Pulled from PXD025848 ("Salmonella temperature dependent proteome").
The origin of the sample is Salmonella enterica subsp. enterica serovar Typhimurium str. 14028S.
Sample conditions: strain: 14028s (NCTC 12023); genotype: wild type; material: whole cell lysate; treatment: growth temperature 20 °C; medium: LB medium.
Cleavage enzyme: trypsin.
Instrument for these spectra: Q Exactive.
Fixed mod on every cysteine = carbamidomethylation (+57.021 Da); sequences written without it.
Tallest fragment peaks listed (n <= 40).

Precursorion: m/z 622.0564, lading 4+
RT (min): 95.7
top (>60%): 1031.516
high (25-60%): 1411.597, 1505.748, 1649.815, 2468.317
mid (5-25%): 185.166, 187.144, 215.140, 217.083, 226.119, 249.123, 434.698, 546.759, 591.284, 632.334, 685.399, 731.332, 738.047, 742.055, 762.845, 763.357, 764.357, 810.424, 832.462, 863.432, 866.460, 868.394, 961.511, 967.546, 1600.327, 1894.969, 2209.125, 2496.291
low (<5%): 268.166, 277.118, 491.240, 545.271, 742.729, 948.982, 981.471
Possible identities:
- TSVRIGAFEIDDAELHGESPGER (0.90)
Monoisotopic mass: 2484.1881 Da | Precursor mass error: +3.4 ppm
Explained peaks:
434.698,y8++
491.240,y9++
545.271,y5
546.759,y10-H2O++
591.284,y11++
685.399,b7
731.332,y7
762.845,y14++
832.462,b8
868.394,y8
961.511,b9
981.471,y9
1411.597,y13